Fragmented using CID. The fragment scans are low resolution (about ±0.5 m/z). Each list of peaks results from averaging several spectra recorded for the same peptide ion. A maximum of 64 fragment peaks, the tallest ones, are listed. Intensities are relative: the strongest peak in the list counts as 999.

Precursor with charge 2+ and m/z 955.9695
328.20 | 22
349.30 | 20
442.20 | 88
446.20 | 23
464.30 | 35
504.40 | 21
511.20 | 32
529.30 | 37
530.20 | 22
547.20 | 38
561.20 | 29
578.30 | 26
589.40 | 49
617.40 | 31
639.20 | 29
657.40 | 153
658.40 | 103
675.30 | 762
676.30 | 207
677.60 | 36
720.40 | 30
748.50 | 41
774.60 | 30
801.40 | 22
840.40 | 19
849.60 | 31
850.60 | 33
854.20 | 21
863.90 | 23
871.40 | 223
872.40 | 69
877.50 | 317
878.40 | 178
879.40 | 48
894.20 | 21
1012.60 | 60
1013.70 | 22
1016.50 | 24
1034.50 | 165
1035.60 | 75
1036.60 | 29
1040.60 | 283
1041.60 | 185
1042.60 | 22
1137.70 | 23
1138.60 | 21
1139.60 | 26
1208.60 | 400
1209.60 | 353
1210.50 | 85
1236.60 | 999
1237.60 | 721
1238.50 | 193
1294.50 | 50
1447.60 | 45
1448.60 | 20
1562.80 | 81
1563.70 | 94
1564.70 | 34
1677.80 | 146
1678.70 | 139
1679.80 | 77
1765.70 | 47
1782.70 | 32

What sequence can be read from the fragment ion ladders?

At charge 2+, a precursor m/z of 955.9695 gives a neutral mass of 1909.924 Da.

The y-ion series, read from the C-terminus, with a start of 19.018 (water plus a proton):
y ion 349.30: +330.28 = unidentified residues
y ion 464.30: +115.00 = D
y ion 578.30: +114.00 = N
y ion 675.30: +97.00 = P
y ion 871.40: +196.10 = a gap that may be P + V (this step gives no order)
y ion 1034.50: +163.10 = Y
y ion 1294.50: +260.00 = a gap that may be E + M, or F + L/I, or L/I + M(+15.99), or P + Y (this step gives no order)
Difference between MH+ and the last y ion: 616.43 = unidentified residues

b series read N-terminus first; origin at a proton (1.007):
b ion 504.40: +503.39 = unidentified residues
b ion 617.40: +113.00 = L/I
b ion 748.50: +131.10 = M
b ion 877.50: +129.00 = E
b ion 1040.60: +163.10 = Y
b ion 1137.70: +97.10 = P
b ion 1236.60: +98.90 = V
b ion 1562.80: +326.20 = possibly Y + Y
b ion 1677.80: +115.00 = D
What is left from the last b ion to MH+ less water: 215.12 = a gap that may be K/Q + S, or N + T (this step gives no order)

Reading, N- to C-terminus: [503.39]LMEYPVPNDD[215.12] (unresolved stretches are given as masses). Any L could be I.

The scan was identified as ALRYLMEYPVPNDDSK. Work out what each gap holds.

503.39 = ALRY (calculated 503.286)
215.12 = SK (calculated 215.127)
Total: 1909.924 Da calculated, 1909.924 Da from the precursor.

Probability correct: 99%
Peak labels: {"349.30": "y3 +DSK", "464.30": "y4 +D", "578.30": "y5 +N", "675.30": "y6 +P", "871.40": "y8 +PV", "1034.50": "y9 +Y", "1294.50": "y11 +ME", "863.90": "y14++ +RYL", "504.40": "b4", "617.40": "b5 +L", "748.50": "b6 +M", "877.50": "b7 +E", "1040.60": "b8 +Y", "1137.70": "b9 +P", "1236.60": "b10 +V", "1562.80": "b13 +PND", "1677.80": "b14 +D", "446.20": "y4-H2O", "561.20": "y5-NH3", "657.40": "y6-H2O", "1016.50": "y9-H2O", "589.40": "a5", "720.40": "a6", "849.60": "a7", "1012.60": "a8", "676.30": "y6 13C", "872.40": "y8 13C", "878.40": "b7 13C", "1035.60": "y9 13C", "1041.60": "b8 13C", "1237.60": "b10 13C", "1563.70": "b13 13C", "1678.70": "b14 13C"}